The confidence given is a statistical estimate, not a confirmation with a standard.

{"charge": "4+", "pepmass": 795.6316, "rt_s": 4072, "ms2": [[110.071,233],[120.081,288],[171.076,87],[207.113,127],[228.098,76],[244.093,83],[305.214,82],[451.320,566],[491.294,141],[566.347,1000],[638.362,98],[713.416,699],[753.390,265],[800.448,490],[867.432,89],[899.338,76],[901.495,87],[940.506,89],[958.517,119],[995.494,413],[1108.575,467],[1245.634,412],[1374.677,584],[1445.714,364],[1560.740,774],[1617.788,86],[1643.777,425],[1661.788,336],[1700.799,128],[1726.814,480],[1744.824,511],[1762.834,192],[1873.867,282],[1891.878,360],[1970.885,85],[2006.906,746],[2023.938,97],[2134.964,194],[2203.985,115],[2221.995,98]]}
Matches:
* [+304.2071]-WFDNQIHEADTTEDQSGTSFDK[+304.2071] (high)
Mods: a TMTpro tag on the N-terminus and a TMTpro tag on K22 | Chemical formula: C126[13C]14H205N31[15N]4O49 | Calculated mass: 3178.4976 Da | Mass error: -0.1 ppm | Backbone bonds with an ion: 21 of 21 | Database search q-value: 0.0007 | Source protein: Sodium/potassium-transporting ATPase subunit alpha-3 (Atp1a3, P06687) | Location: 382-403 | Taxon: Rattus norvegicus | Neutral mass: 3178.497 Da
Annotated peaks:
imm H	110.07
imm F	120.08
int. DQ	244.09
intact tag	305.21
y1	451.32
b1	491.29
y2	566.35
b2	638.36
y3	713.42
b3	753.39
y4	800.45
b4	867.43
y5	901.50
y6-H2O	940.51
y6	958.52
b5	995.49
b6	1108.58
b7	1245.63
b8	1374.68
b9	1445.71
b10	1560.74
b11-H2O	1643.78
b11	1661.79
b12-H2O	1744.82
b12	1762.83
b13-H2O	1873.87
b13	1891.88
b14	2006.91
b15	2134.96
b16-H2O	2203.99
b16	2222.00

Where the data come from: The sample is from Rattus norvegicus. The digestion used trypsin. Measured on Q Exactive HF.